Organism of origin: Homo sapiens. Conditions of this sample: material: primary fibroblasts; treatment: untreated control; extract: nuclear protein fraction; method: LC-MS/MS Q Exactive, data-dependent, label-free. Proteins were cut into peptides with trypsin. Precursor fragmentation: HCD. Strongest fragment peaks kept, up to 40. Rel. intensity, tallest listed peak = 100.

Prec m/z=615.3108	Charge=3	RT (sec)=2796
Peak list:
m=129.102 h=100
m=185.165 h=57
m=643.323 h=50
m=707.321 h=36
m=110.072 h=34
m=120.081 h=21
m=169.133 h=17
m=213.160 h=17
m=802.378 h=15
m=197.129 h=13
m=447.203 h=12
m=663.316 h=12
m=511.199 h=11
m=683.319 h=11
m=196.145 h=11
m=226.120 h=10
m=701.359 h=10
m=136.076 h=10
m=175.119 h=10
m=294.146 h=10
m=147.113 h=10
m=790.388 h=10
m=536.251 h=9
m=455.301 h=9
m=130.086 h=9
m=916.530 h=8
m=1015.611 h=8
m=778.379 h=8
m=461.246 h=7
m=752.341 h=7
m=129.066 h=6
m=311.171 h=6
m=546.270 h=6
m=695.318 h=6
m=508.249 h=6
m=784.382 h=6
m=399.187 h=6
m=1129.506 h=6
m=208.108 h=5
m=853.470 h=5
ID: VIKNPVSDHFPVGC(cam)M(ox)K (prob. 99%)
Mods: carbamidomethylation on C14 and oxidation on M15 | Molecular formula: C81H130N22O23S2 | Mass error: -0.8 ppm | Share of listed intensity explained: 74% | Source protein: Ribosomal RNA small subunit methyltransferase NEP1 (EMG1, Q92979) | Residues: 158-173 | Taxon: Homo sapiens | Observed mass: 1842.911 Da | Order taken from the database: V1-I2, P5-D8, H9-F10, P11-V12, G13-C14
Fragment assignments:
imm. H 110.07
imm. F 120.08
y_1-H2O 129.10
y_1-NH3 130.09
y_1 147.11
a_2 185.17
b_2 213.16
y_2 294.15
internal-NPV 311.17
internal-PVSD 399.19
y_4-CH4SO 447.20
b_4 455.30
y_4 511.20
y_5-CH4SO 546.27
y_6-CH4SO 643.32
y_12-CH4SO²⁺ 663.32
internal-PVSDHF 683.32
y_12²⁺ 695.32
y_6 707.32
y_13²⁺ 752.34
y_7-CH4SO 790.39
b_8 853.47
y_10-CH4SO 1129.51